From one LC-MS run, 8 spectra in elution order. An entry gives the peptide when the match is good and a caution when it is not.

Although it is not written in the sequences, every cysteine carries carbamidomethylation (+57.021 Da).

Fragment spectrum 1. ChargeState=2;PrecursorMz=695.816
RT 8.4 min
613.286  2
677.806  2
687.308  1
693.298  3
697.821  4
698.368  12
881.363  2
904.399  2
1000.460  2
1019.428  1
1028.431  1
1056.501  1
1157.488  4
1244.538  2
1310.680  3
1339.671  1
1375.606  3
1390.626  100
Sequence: SYNRGDSTFESK
Reliability: probable, 90%
Other candidates: none close
Order not fixed by the main ion series: S1-D6, S7-T8
Peak assignments: p+ = 1390.626; b10+ = 1157.488; b6+ = 693.298; b11+ = 1244.538; b8+ = 881.363; b9+ = 1028.431; p-NH3++ = 687.308

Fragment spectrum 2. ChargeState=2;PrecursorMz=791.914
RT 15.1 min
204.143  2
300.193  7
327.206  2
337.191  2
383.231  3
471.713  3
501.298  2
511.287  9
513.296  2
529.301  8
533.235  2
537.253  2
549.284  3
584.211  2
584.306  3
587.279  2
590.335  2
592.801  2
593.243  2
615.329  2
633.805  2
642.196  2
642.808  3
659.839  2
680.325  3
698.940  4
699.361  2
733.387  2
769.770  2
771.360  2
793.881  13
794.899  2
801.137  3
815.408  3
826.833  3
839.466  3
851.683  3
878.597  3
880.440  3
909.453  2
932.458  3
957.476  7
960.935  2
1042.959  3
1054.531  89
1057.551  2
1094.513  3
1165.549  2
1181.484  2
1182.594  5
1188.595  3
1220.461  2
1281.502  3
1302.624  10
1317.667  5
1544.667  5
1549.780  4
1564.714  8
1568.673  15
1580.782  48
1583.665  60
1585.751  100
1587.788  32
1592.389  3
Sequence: SVLTQPPSASGTPGQR
Reliability: likely, 80%
Other candidates: none of these - unlikely, 20%
Peak assignments: y11+ = 1054.531; b5-H2O+ = 511.287; b5+ = 529.301; b3+ = 300.193; y10+ = 957.476; y12+ = 1182.594; b4-H2O+ = 383.231; y13-NH3++ = 633.805; y6+ = 615.329

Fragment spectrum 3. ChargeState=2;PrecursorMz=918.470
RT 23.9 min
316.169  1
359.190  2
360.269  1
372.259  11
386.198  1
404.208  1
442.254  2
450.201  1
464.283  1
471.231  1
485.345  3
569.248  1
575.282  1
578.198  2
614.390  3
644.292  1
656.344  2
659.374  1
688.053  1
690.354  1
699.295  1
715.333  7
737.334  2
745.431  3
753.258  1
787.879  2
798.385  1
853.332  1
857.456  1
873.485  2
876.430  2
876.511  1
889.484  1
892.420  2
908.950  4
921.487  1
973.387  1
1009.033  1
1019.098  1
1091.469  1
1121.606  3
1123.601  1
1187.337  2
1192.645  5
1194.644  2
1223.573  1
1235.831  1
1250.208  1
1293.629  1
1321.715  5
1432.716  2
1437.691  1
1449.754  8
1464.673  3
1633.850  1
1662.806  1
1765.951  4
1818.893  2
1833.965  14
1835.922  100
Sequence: AN[Deamidated]TVQEATFQMELPKK
Reliability: probable, 85%
Other candidates: none of these - unlikely, 15%
Order not fixed by the main ion series: A1-V4, Q5-E6, T8-F9, P14-K16
Peak assignments: p+ = 1835.922; y3+ = 372.259; y12+ = 1449.754; b7+ = 715.333; y10+ = 1192.645; y5+ = 614.390; y4+ = 485.345; y9+ = 1121.606; y6+ = 745.431; b13+ = 1464.673; y7+ = 873.485; y12-NH3+ = 1432.716; b6+ = 644.292; MELP internal = 471.231

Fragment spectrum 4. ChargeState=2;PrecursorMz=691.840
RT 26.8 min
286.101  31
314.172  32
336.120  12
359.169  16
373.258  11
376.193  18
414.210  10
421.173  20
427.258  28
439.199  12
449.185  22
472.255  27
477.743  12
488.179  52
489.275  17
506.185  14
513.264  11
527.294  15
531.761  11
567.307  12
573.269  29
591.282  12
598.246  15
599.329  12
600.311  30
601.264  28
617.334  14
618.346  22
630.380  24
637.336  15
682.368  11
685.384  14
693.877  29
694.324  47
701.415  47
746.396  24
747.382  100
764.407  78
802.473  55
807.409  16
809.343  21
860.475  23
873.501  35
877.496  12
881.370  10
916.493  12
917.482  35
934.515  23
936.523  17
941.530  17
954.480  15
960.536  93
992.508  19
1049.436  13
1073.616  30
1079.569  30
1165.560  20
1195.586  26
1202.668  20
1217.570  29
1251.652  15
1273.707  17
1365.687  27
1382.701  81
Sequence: ST[Dehydrated]DYGIFQINSR
Reliability: unlikely, 35%
Other candidates: S[Dehydrated]TDYGIFQINSR - unlikely, 25%; STD[Dehydrated]YGIFQINSR - unlikely, 20%; none of these - unlikely, 20%
Localization is not certain.
Peak assignments (best match): y6-NH3+ = 747.382; y6+ = 764.407; b5-H2O+ = 488.179; y8-NH3+ = 917.482; b3+ = 286.101; y5-NH3+ = 600.311; y9-H2O+ = 1079.569; b6-H2O+ = 601.264; y4-NH3+ = 472.255; y10-NH3+ = 1195.586; y6-H2O+ = 746.396; y8+ = 934.515; y7-NH3+ = 860.475; y3+ = 376.193; y4+ = 489.275; y3-NH3+ = 359.169; y5+ = 617.334; b5+ = 506.185; y7+ = 877.496; y8-H2O+ = 916.493; DYG internal = 336.120; y5-H2O+ = 599.329

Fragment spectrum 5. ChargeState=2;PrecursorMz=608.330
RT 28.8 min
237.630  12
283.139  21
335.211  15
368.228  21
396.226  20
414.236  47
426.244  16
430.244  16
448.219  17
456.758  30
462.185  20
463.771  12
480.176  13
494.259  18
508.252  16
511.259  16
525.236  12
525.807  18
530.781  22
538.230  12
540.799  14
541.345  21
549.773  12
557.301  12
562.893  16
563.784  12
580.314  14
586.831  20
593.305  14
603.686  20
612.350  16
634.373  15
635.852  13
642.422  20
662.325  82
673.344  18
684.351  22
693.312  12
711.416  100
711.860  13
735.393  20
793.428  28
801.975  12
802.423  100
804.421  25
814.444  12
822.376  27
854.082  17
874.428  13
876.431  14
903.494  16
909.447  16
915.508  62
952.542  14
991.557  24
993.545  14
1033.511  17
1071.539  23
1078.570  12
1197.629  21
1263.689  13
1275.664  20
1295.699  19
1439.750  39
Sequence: no confident match

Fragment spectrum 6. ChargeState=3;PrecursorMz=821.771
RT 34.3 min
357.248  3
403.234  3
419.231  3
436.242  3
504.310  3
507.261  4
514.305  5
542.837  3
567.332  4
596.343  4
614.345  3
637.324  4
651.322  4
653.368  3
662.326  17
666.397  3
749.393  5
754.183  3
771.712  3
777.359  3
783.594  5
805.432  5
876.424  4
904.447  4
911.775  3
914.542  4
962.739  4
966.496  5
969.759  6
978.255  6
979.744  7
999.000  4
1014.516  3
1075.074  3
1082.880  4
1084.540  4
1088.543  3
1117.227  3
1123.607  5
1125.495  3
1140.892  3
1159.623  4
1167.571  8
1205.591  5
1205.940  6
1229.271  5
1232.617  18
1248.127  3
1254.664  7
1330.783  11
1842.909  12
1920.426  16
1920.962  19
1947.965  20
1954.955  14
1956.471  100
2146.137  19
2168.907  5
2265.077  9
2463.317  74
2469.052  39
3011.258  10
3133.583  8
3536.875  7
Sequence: AFVTIALHHGLAVFQDEGAEPLK
Reliability: possible, 55%
Other candidates: none of these - possible, 45%
Peak assignments: p+ = 2463.317; y20+ = 2146.137; y11+ = 1232.617; b13+ = 1330.783; y18++ = 966.496; b5-H2O+ = 514.305; y6-H2O+ = 596.343; b4+ = 419.231; y3+ = 357.248; y6+ = 614.345; y19-NH3++ = 1014.516

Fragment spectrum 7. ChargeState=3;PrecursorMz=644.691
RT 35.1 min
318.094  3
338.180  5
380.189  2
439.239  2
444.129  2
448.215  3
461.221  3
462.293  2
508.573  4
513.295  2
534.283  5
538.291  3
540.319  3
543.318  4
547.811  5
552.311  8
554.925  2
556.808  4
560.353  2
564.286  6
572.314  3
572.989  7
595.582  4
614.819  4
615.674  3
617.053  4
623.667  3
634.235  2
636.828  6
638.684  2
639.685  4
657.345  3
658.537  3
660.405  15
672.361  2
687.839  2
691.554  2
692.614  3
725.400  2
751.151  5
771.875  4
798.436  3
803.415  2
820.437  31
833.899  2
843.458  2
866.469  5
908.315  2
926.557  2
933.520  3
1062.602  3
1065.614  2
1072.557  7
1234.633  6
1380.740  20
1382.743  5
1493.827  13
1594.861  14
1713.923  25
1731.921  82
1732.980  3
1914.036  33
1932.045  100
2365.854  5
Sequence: unknown

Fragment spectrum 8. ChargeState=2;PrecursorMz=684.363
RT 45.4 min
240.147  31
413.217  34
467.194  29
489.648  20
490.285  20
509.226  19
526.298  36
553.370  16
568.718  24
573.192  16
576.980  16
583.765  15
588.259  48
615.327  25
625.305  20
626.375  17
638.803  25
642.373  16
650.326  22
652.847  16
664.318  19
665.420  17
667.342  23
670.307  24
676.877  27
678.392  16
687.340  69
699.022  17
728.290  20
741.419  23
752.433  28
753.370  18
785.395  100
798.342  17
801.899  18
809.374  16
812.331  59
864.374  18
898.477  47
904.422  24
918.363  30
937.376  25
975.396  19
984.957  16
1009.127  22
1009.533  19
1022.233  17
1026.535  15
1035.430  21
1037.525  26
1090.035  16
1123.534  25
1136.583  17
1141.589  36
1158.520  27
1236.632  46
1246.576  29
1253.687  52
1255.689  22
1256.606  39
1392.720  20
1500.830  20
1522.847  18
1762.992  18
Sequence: QAAKAEAKHEGAR with an M+1 precursor
Reliability: possible, 60%
Other candidates: EGLWPPPYRPR - unlikely, 15%; none of these - unlikely, 25%
Different peptides fit this precursor.
Peak assignments (best match): none

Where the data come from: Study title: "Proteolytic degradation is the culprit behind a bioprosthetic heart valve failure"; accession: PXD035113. The sample under study is from Homo sapiens. The study asks which factors drive structural valve deterioration of bioprosthetic heart valves fixed with ethylene glycol diglycidyl ether (EGDE) instead of glutaraldehyde. Proteomes of EGDE-treated bioprosthetic valves explanted because of structural valve deterioration were compared with native aortic valves excised for calcific aortic valve disease. Leaflet tissue homogenised in T-PER with protease inhibitors, acetone precipitation, urea, DTT/iodoacetamide, trypsin digestion, C18 ZipTip desalting; nanoUHPLC C18 (Bruker Fifteen column), timsTOF Pro DDA-PASEF, positive mode. Cleaved with trypsin.